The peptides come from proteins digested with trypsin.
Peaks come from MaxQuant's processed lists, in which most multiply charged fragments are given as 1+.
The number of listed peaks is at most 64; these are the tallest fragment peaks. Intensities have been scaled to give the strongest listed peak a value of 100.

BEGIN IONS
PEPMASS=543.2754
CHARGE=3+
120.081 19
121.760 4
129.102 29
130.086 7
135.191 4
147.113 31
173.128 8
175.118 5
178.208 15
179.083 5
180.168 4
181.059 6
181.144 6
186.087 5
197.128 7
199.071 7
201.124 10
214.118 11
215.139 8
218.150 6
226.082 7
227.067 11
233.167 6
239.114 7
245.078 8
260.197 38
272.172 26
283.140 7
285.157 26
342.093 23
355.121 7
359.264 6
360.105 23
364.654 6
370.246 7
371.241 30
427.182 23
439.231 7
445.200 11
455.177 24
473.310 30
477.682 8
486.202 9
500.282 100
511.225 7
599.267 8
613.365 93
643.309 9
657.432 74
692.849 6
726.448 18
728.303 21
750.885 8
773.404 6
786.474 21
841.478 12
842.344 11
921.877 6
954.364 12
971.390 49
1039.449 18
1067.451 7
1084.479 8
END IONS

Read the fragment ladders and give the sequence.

Precursor m/z = 543.2754, charge = 3+, neutral mass = 1626.804 Da.

y ladder, read from the C-terminal end, beginning with water plus a proton (19.018):
y1 147.113: +128.095 = K
y2 260.197: +113.084 = L/I
y3 359.264: +99.067 = V
y4 473.310: +114.046 = N
y6 657.432: +184.122 = possibly A + L/I
y7 786.474: +129.042 = E
Spacing between the final y ion and MH+: 841.34 = an unread stretch

The b-ion series, read from the N-terminus, with a start of 1.007 (one proton):
b2 215.139: +214.132 = possibly L/I + T
b4 439.231: +224.092 = possibly H + S
b5 599.267: +160.036 = C(+57.02)
b6 728.303: +129.036 = E
b7 842.344: +114.041 = N
b8 971.390: +129.046 = E
b9 1084.479: +113.089 = L/I

Joining the ladders at b 1084.479 and y 473.310: 71.03 = A

Combined: <214.132><224.092>C[Carbamidomethyl]ENELANVLK. These steps give only the mass of each gap. L stands for leucine or isoleucine, which have the same mass.

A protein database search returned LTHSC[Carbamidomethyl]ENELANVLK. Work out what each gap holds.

214.132 Da is LT, whose residues add up to 214.132.
224.092 Da is HS, whose residues add up to 224.091.
Total: 1626.804 Da calculated, 1626.804 Da from the precursor.

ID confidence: 0.99
Peak labels: {"y1": 147.11, "y2": 260.20, "y3": 359.26, "y4": 473.31, "y6": 657.43, "y7": 786.47, "b2": 215.14, "b4": 439.23, "b5": 599.27, "b6": 728.30, "b6^2": 364.65, "b7": 842.34, "b8": 971.39, "b8^2": 486.20, "b9": 1084.48, "y1-H2O": 129.10, "y1-NH3": 130.09, "b2-H2O": 197.13, "b8-NH3": 954.36, "b8-NH3^2": 477.68, "b9-NH3": 1067.45, "int(ANV)": 285.16}